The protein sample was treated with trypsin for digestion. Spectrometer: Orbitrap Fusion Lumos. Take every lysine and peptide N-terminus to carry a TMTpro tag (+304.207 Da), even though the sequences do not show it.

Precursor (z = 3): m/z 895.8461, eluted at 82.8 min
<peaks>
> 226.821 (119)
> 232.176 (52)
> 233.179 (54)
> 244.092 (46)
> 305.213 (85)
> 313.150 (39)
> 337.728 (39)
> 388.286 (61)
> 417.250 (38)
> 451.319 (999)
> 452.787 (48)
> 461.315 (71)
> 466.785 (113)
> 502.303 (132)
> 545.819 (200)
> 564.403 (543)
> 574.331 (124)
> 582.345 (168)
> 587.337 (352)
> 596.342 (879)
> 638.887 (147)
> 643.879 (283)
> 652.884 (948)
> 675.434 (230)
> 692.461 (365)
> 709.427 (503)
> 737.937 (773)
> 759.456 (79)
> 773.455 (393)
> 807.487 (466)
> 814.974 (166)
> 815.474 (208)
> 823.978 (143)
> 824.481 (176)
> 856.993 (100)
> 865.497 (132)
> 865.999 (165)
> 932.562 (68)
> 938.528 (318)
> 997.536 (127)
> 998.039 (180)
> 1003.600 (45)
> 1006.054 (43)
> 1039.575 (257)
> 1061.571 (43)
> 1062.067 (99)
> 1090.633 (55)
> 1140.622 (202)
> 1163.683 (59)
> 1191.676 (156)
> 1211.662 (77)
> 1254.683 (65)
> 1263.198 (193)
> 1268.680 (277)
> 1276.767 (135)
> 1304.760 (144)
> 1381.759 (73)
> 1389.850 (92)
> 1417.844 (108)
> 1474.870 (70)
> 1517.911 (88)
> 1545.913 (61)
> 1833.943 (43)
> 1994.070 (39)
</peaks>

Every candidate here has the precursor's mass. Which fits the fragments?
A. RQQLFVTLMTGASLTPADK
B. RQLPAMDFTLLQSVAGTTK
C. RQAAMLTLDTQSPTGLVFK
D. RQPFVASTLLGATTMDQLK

Option D.

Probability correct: 0.99
Ions assigned:
m/z 244.092: int. DQ
m/z 305.213: intact tag
m/z 417.250: b4^2
m/z 451.319: y1
m/z 461.315: b1
m/z 466.785: b5^2
m/z 502.303: b6^2
m/z 545.819: b7^2
m/z 564.403: y2
m/z 587.337: b8-H2O^2
m/z 596.342: b8^2
m/z 643.879: b9-H2O^2
m/z 652.884: b9^2
m/z 675.434: y3-NH3
m/z 692.461: y3
m/z 709.427: b10^2
m/z 737.937: b11^2
m/z 773.455: b12^2
m/z 807.487: y4
m/z 814.974: b13-H2O^2
m/z 815.474: b13-H2O^2 M+1
m/z 823.978: b13^2
m/z 824.481: b13^2 M+1
m/z 865.497: b14-H2O^2
m/z 865.999: b14-H2O^2 M+1
m/z 932.562: b5
m/z 938.528: y5
m/z 997.536: b16^2
m/z 998.039: b16^2 M+1
m/z 1003.600: b6
m/z 1039.575: y6
m/z 1061.571: b17^2
m/z 1062.067: b17^2 M+1
m/z 1090.633: b7
m/z 1140.622: y7
m/z 1163.683: a8
m/z 1191.676: b8
m/z 1211.662: y8
m/z 1268.680: y9
m/z 1276.767: a9
m/z 1304.760: b9
m/z 1381.759: y10
m/z 1389.850: a10
m/z 1417.844: b10
m/z 1474.870: b11
m/z 1517.911: a12
m/z 1545.913: b12
m/z 1994.070: b16